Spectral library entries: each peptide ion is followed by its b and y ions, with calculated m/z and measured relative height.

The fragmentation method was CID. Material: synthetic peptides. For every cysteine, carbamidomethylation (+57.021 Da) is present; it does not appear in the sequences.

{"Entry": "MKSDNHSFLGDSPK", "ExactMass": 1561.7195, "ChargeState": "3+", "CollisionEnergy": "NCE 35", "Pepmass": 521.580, "mz": [147.113, 166.102, 174.091, 223.616, 244.166, 252.127, 260.143, 288.626, 308.669, 331.198, 347.175, 357.155, 382.203, 400.671, 425.719, 446.225, 462.202, 474.206, 494.248, 503.246, 530.748, 551.270, 559.258, 576.245, 608.783, 616.330, 616.772, 652.299, 660.288, 708.814, 713.304, 716.347, 763.398, 800.336, 850.430, 947.404, 987.489, 1060.488, 1101.532, 1216.559, 1303.591], "intensity": [1, 1, 1, 1, 2, 1, 7, 1, 1, 12, 1, 6, 1, 10, 1, 1, 10, 7, 4, 14, 4, 14, 1, 1, 5, 22, 22, 100, 3, 4, 3, 26, 14, 1, 10, 1, 1, 1, 1, 1, 1], "ann": ["y1", "y3 2+", "b3 2+", "y4 2+", "y2", "y5 2+", "b2", "b5 2+", "y6 2+", "y3", "b3", "b6 2+", "y7 2+", "b7 2+", "y8 2+", "y4", "b4", "b8 2+", "y9 2+", "y5", "b9 2+", "y10 2+", "b10 2+", "b5", "y11 2+", "y6", "b11 2+", "y12 2+", "b12 2+", "b13 2+", "b6", "y13 2+", "y7", "b7", "y8", "b8", "y9", "b9", "y10", "y11", "y12"]}

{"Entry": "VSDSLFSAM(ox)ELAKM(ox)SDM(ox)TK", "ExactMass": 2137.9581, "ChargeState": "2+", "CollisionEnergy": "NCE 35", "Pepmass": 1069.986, "mz": [389.167, 395.196, 502.251, 510.223, 593.278, 597.255, 649.319, 698.345, 702.314, 736.351, 744.290, 745.830, 771.863, 807.388, 815.379, 819.365, 872.385, 872.892, 875.907, 919.423, 943.422, 946.410, 976.936, 996.934, 1020.452, 1056.506, 1083.466, 1185.549, 1196.550, 1267.588, 1332.584, 1395.682, 1403.621, 1490.654, 1542.718, 1629.750, 1637.722, 1744.777, 1750.806, 1891.812, 1952.865, 1992.860], "intensity": [4, 66, 17, 20, 12, 30, 25, 6, 3, 15, 62, 22, 4, 32, 19, 36, 78, 78, 28, 89, 72, 17, 36, 71, 48, 33, 11, 34, 25, 40, 44, 18, 34, 64, 37, 10, 41, 100, 3, 3, 2, 2], "ann": ["b4", "y3", "b5", "y4", "y10 2+", "y5", "b6", "b13 2+", "y12 2+", "b7", "y6", "y13 2+", "b14 2+", "b8", "b15 2+", "y14 2+", "y7", "b16 2+", "y15 2+", "y16 2+", "y8", "b17 2+", "y17 2+", "b18 2+", "y18 2+", "y9", "b10", "y10", "b11", "b12", "y11", "b13", "y12", "y13", "b14", "b15", "y14", "b16", "y15", "b17", "y17", "b18"]}

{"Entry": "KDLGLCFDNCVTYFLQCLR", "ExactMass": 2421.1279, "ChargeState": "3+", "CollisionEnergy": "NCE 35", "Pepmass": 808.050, "mz": [224.620, 244.129, 264.163, 288.203, 344.178, 345.192, 357.213, 414.235, 417.713, 418.726, 448.234, 475.226, 500.258, 527.319, 532.247, 550.781, 576.292, 600.316, 612.263, 661.797, 680.331, 687.349, 689.376, 712.321, 737.352, 793.853, 794.866, 834.418, 836.445, 867.387, 868.400, 923.929, 948.416, 949.445, 987.958, 999.508, 1033.468, 1063.488, 1067.973, 1090.010, 1100.556, 1199.624, 1223.518, 1322.587, 1359.655, 1423.634, 1473.698, 1586.698, 1588.725, 1733.766, 1735.793, 1846.850], "intensity": [1, 3, 1, 5, 1, 3, 5, 2, 2, 9, 51, 2, 15, 24, 3, 15, 100, 9, 11, 18, 7, 12, 88, 27, 15, 29, 21, 10, 95, 52, 19, 70, 23, 11, 25, 48, 5, 6, 13, 5, 79, 8, 5, 15, 2, 9, 1, 5, 2, 1, 1, 1], "ann": ["y3 2+", "b2", "b5 2+", "y2", "b6 2+", "y5 2+", "b3", "b4", "b7 2+", "y6 2+", "y3", "b8 2+", "y7 2+", "b5", "b9 2+", "y8 2+", "y4", "y9 2+", "b10 2+", "b11 2+", "y10 2+", "b6", "y5", "b12 2+", "y11 2+", "b13 2+", "y12 2+", "b7", "y6", "b14 2+", "y13 2+", "b15 2+", "y14 2+", "b8", "b16 2+", "y7", "y16 2+", "b9", "b17 2+", "y17 2+", "y8", "y9", "b10", "b11", "y10", "b12", "y11", "b13", "y12", "b14", "y13", "b15"]}

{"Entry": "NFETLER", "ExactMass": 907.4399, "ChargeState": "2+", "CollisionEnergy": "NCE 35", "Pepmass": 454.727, "mz": [259.650, 262.119, 304.162, 391.161, 397.706, 417.246, 492.209, 518.293, 605.293, 647.336, 734.336, 794.404], "intensity": [1, 48, 15, 18, 9, 13, 6, 47, 2, 100, 2, 3], "ann": ["y4 2+", "b2", "y2", "b3", "y6 2+", "y3", "b4", "y4", "b5", "y5", "b6", "y6"]}

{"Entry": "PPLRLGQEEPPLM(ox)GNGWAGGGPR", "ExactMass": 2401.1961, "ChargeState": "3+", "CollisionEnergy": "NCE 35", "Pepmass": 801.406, "mz": [232.653, 272.172, 289.195, 308.197, 329.193, 381.735, 386.215, 436.212, 443.236, 446.256, 464.298, 464.723, 510.777, 514.273, 538.241, 559.304, 577.382, 607.830, 634.404, 643.309, 664.372, 691.835, 700.353, 737.890, 756.357, 757.374, 762.462, 766.401, 823.422, 851.933, 871.417, 884.907, 891.505, 913.418, 928.438, 944.972, 969.960, 980.491, 1020.547, 1037.512, 1048.010, 1066.023, 1075.474, 1104.553, 1114.549, 1117.600, 1153.079, 1188.558, 1214.653, 1285.611, 1327.737, 1382.663, 1474.772, 1511.706, 1531.794, 1645.837, 1702.858, 1959.974], "intensity": [1, 1, 1, 1, 1, 1, 1, 1, 5, 3, 1, 1, 12, 8, 2, 11, 1, 3, 2, 3, 9, 100, 4, 10, 1, 9, 3, 4, 4, 2, 4, 1, 6, 1, 19, 5, 1, 5, 56, 1, 1, 1, 8, 2, 1, 2, 6, 2, 1, 6, 2, 4, 1, 1, 1, 1, 1, 1], "ann": ["b4 2+", "y2", "b5 2+", "b3", "y3", "b7 2+", "y4", "y9 2+", "y5", "b8 2+", "b4", "y10 2+", "b9 2+", "y6", "y11 2+", "b10 2+", "b5", "b11 2+", "b6", "y13 2+", "b12 2+", "y14 2+", "y7", "b13 2+", "y15 2+", "y8", "b7", "b14 2+", "b15 2+", "b16 2+", "y9", "y17 2+", "b8", "y18 2+", "y10", "b17 2+", "y19 2+", "b18 2+", "b9", "b20 2+", "y20 2+", "b21 2+", "y11", "y21 2+", "b22 2+", "b10", "y22 2+", "y12", "b11", "y13", "b12", "y14", "b13", "y15", "b14", "b15", "b16", "b18"]}

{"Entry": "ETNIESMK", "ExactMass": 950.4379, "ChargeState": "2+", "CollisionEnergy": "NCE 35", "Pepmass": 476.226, "mz": [147.113, 231.098, 278.153, 304.160, 345.140, 361.181, 365.185, 458.225, 494.228, 587.267, 607.312, 674.299, 721.355, 805.340, 822.403], "intensity": [2, 1, 2, 5, 1, 11, 20, 26, 100, 1, 5, 1, 5, 1, 1], "ann": ["y1", "b2", "y2", "y5 2+", "b3", "y6 2+", "y3", "b4", "y4", "b5", "y5", "b6", "y6", "b7", "y7"]}

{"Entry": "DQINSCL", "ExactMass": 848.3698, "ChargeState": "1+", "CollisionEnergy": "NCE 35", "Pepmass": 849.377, "mz": [244.093, 292.133, 357.177, 379.165, 471.220, 493.208, 558.252, 606.292, 718.282, 734.350], "intensity": [3, 7, 8, 5, 18, 30, 50, 42, 100, 16], "ann": ["b2", "y2", "b3", "y3", "b4", "y4", "b5", "y5", "b6", "y6"]}